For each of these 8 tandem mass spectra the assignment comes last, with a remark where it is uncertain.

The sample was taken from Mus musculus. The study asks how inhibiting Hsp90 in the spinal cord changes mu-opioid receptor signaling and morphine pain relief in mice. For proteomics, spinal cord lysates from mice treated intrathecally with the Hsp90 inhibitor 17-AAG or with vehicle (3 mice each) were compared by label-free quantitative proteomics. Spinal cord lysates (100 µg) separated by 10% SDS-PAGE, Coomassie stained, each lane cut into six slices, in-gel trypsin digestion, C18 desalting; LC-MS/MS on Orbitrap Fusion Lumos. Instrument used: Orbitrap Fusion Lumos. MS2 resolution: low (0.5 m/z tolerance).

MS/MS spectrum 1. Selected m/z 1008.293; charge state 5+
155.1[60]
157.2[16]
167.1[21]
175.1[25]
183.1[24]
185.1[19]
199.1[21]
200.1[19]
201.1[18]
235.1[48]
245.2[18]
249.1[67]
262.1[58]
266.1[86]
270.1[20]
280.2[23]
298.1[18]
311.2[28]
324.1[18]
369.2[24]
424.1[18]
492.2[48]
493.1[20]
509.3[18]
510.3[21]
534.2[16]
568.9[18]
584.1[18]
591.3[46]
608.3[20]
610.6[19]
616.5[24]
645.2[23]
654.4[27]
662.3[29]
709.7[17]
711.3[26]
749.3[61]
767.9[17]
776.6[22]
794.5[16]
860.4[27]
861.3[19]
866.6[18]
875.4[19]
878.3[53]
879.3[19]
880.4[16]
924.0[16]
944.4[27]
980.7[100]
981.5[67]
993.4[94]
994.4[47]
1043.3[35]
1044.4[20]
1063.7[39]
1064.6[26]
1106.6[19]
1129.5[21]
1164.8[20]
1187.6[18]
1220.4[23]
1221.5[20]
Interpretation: no confident match

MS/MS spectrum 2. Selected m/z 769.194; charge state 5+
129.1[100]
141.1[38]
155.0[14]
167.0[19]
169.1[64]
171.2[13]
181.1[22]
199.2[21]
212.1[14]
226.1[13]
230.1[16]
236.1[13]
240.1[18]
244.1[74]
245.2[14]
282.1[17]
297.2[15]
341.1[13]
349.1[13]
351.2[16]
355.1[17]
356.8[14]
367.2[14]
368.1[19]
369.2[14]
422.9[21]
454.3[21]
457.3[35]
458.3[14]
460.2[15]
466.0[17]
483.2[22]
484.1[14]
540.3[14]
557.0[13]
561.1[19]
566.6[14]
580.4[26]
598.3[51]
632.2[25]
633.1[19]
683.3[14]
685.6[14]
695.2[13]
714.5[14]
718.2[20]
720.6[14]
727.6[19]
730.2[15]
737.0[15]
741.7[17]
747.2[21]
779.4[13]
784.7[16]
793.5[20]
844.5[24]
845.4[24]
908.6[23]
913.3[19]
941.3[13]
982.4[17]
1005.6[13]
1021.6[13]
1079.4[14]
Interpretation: not identified

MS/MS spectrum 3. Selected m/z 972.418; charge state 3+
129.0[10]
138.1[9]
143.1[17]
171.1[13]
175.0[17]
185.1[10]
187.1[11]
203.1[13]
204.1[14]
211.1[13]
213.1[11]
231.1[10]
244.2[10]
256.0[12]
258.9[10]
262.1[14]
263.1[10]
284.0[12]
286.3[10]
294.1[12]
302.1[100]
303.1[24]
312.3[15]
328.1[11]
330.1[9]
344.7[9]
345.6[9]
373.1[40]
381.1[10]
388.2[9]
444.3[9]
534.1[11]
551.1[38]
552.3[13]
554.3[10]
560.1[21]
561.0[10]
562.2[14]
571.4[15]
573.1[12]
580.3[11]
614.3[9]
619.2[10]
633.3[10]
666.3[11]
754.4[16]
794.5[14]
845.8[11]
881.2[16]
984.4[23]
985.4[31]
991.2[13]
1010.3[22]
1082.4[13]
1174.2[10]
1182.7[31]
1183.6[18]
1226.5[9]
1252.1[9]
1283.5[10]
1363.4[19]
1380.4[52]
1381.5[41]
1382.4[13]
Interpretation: SDVAVPLTLHGYS(+79.97)DPGSEESGADCSVSR, 45% or SDVAVPLT(+79.97)LHGYSDPGSEESGADCSVSR, 30% or SDVAVPLTLHGY(+79.97)SDPGSEESGADCSVSR, 20%
The site of the modification is ambiguous.
Taxon: Mus musculus
Fragment matches, assuming the first:
y1 or a2 175.0
b2 203.1
y2 262.1
b3-H2O 284.0
b3 302.1
b4 373.1
y5-NH3 534.1
y5 551.1
y6 666.3
b16 2+ 845.8
y9 881.2
y10 1010.3
y22 2+ or b23-H2O 2+ 1174.2
b23 2+ 1182.7
y12 1226.5
y13 1283.5
y14-NH3 1363.4
y14 1380.4
y14 isotope 1381.5

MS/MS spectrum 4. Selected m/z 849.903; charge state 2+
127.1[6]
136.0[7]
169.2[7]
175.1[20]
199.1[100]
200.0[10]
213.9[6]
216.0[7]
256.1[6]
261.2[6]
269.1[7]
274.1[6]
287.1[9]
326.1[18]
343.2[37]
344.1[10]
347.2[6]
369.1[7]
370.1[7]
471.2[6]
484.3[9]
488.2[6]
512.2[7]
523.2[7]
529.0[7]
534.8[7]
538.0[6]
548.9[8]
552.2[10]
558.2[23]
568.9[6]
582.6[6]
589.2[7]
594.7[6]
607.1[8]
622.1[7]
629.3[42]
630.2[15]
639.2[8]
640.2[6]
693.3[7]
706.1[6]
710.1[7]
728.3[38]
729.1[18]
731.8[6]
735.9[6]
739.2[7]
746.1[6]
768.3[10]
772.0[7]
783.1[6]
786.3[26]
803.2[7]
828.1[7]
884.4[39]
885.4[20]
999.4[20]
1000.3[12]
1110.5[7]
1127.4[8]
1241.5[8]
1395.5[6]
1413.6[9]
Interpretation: VVGSSKESGADKPET(+79.97)K, 50% or VVGSSKES(+79.97)GADKPETK, 10%
The site of the modification is ambiguous.
Fragment matches, assuming the first:
b2 199.1
b3 256.1
b4-NH3 326.1
b4 343.2
b6 558.2
b15-H3PO4 2+ 728.3
b10-H2O 884.4
b10-H2O isotope 885.4
b11-H2O 999.4
b11-H2O isotope 1000.3
b12-H2O 1127.4

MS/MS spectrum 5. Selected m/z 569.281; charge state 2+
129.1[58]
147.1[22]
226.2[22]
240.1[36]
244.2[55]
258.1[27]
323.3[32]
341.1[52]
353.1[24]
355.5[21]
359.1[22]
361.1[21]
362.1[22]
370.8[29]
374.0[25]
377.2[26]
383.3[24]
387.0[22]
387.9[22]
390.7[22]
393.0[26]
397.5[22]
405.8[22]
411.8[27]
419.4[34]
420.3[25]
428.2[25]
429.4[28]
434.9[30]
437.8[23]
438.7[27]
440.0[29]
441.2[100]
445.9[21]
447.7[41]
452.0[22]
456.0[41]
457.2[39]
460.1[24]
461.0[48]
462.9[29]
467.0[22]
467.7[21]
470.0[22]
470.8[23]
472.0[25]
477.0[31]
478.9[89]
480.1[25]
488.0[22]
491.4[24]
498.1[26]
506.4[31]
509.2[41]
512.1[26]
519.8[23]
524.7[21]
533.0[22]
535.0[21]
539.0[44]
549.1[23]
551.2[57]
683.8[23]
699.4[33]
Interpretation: KET(+79.97)PTEKPK, 98%
Bond coverage: 4 of 8; Taxon: Mus musculus
Fragment matches:
y1-H2O 129.1
y1 147.1
y2-H2O 226.2
b2-H2O 240.1
y2 244.2
b2 258.1
b3-H3PO4 341.1
b7 2+ or b8-H3PO4 2+ 447.7
y6 699.4

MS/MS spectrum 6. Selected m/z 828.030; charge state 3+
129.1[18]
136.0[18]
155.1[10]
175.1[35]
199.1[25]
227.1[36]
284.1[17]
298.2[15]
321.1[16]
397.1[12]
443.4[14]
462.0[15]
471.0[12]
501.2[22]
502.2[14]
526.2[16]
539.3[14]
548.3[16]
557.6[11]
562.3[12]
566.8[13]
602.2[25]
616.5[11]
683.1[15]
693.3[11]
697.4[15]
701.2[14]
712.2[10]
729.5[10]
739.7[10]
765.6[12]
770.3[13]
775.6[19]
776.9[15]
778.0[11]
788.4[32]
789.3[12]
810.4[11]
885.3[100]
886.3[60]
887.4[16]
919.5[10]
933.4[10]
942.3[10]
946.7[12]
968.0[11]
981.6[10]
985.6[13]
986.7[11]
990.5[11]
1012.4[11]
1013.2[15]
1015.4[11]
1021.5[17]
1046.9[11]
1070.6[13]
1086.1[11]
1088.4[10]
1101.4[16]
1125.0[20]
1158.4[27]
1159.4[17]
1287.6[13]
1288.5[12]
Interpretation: unknown

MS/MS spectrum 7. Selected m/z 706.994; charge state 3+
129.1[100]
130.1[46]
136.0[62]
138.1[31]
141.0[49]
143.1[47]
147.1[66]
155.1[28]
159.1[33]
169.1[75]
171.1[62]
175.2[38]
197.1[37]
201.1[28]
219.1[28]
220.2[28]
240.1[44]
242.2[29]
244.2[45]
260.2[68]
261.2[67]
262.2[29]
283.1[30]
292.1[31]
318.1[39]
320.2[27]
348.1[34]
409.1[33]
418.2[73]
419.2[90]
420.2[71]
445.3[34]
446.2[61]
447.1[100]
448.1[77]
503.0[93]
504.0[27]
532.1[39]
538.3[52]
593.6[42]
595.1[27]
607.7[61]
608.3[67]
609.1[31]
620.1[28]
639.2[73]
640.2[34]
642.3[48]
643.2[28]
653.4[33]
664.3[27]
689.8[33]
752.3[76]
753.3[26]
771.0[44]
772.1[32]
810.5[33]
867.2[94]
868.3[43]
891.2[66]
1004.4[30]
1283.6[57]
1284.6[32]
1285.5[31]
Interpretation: VAM(+15.99)YKEPS(+79.97)LHDLTEFSR, 99%
Bond coverage: 10 of 16; Taxon: Mus musculus
Fragment matches:
imm Y 136.0
a2 143.1
b2 171.1
y1 175.2
b3 318.1
y5 2+ 320.2
y3 409.1
b7 2+ or b10 3+ 418.2
y8 2+ 503.0
y4 538.3
b15 3+ 620.1
y5 639.2
y5 isotope 640.2
y6 752.3
y6 isotope 753.3
y7 867.2
y7 isotope 868.3
y8 1004.4

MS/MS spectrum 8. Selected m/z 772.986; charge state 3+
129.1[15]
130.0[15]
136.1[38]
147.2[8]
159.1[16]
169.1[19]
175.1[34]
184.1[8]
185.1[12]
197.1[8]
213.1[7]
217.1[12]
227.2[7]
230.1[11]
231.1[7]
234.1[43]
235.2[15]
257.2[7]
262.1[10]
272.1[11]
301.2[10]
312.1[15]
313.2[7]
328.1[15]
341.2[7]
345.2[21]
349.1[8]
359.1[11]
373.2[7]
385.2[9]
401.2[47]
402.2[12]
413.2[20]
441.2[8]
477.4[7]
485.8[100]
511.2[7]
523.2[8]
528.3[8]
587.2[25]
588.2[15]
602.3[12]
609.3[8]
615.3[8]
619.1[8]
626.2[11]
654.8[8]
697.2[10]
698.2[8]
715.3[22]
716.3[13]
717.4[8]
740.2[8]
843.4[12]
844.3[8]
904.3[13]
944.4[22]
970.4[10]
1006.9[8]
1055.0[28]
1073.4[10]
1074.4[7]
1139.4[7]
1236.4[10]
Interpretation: NFPVDT(+79.97)PDDYETQQWPER, 75% or NFPVDTPDDY(+79.97)ETQQWPER, 20%
The site of the modification is ambiguous.
Taxon: Mus musculus
Fragment matches, assuming the first:
imm Y 136.1
imm W 159.1
y1 175.1
a2 234.1
b2 262.1
b3-H2O 341.2
b3 359.1
y3 401.2
y3 isotope 402.2
b4-NH3 441.2
y4 587.2
y5-H2O 697.2
y5 715.3
y5 isotope 716.3
y6 843.4
y6 isotope 844.3
y7 944.4
y8 1073.4
y8 isotope 1074.4
y9 1236.4